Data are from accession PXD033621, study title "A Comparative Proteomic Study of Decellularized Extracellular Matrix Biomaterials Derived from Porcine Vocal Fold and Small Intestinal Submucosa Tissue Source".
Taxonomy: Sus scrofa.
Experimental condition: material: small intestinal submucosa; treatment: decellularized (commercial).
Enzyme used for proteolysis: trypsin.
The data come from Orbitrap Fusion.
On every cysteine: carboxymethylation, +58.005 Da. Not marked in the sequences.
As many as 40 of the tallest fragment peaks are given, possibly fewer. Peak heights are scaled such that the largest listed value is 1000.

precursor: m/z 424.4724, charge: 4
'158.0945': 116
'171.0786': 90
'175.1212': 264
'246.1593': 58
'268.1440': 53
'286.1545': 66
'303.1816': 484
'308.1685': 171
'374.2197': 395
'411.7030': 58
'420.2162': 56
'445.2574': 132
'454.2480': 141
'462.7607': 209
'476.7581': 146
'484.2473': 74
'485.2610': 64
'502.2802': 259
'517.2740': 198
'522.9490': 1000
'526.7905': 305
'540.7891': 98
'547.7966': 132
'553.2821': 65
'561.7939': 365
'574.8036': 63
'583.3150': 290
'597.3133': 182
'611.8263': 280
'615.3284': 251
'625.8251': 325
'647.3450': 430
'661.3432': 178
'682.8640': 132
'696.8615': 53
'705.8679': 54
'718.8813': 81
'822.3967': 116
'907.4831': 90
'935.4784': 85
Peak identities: 175.1212 -> y1; 246.1593 -> y2; 303.1816 -> y3; 374.2197 -> y4; 445.2574 -> y5; 502.2802 -> y6; 615.3284 -> y7; 308.1685 -> y7²⁺; 485.2610 -> y15³⁺; 522.9490 -> y16³⁺; 484.2473 -> b10²⁺; 540.7891 -> b11²⁺; 597.3133 -> b12²⁺; 625.8251 -> b13²⁺; 661.3432 -> b14²⁺; 696.8615 -> b15²⁺; 158.0945 -> y1-NH3; 286.1545 -> y3-NH3; 547.7966 -> y12-NH3²⁺; 718.8813 -> y15-NH3²⁺; 171.0786 -> internal-P(ox)G
Top candidate: GAP(ox)GERGRP(ox)GLP(ox)GAAGAR, favoured, 65%
Precursor neutral mass: 1693.860 Da